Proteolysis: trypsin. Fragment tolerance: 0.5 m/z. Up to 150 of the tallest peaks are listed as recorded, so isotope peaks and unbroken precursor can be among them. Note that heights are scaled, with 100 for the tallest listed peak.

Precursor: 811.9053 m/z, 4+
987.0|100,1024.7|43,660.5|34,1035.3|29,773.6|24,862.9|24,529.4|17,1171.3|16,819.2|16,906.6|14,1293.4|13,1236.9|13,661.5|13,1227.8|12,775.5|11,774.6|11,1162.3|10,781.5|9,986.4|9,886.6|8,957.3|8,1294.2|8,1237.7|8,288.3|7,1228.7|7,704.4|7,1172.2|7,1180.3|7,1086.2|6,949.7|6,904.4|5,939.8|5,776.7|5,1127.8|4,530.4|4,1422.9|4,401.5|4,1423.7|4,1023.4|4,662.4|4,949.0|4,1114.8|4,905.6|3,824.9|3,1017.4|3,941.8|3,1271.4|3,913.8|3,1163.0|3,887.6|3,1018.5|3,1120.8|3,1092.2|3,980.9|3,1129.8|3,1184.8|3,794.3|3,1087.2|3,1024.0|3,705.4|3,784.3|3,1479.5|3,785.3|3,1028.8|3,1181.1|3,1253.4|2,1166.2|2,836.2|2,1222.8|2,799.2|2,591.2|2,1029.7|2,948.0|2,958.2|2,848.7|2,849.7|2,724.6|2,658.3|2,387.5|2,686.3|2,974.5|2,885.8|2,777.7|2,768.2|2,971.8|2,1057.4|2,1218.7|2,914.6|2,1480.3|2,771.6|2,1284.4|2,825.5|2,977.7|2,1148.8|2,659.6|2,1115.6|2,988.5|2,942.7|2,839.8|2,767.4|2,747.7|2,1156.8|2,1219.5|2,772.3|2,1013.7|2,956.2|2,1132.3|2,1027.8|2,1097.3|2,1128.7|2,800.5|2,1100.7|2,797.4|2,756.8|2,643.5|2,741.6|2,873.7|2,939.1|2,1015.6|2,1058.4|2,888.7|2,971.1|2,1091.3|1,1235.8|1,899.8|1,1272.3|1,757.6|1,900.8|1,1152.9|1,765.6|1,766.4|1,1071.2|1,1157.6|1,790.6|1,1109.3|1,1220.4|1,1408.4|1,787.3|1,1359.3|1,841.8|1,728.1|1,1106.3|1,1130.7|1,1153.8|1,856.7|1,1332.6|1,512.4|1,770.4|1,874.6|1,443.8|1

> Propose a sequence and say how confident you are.
  AAFDDAIAELDSLSEESYKDSTLIMQLLR 99%

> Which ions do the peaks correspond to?
288.3 y2+; 401.5 y3+; 529.4 y4+; 660.5 y5+; 773.6 y6+; 886.6 y7+; 1114.8 y19++; 781.5 y20+++; 1271.4 y22++; 1035.3 y27+++; 704.4 b7+; 1086.2 b20++; 1129.8 b21++; 1180.3 b22++; 1236.9 b23++; 1293.4 b24++; 1422.9 b26++; 1479.5 b27++; 1162.3 y20-H2O++; 1227.8 b23-H2O++; 1171.3 y20++ or b22-H2O++; 530.4 y4+ iso1; 661.5 y5+ iso1; 705.4 b7+ iso1; 774.6 y6+ iso1; 887.6 y7+ iso1

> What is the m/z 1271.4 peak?
It is y22++ at m/z 1271.4: the last 22 residues (AELDSLSEESYKDSTLIMQLLR), charge 2+.

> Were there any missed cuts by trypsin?
Yes; the enzyme missed 1, after K19.

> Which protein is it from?
14-3-3 protein epsilon (CGI_10024268, K1R5F2), residues 197 to 225; it is shared, with other genes numbering 1.

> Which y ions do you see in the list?
y2, y3, y4, y5, y6, y7, y19, y20, y22 and y27.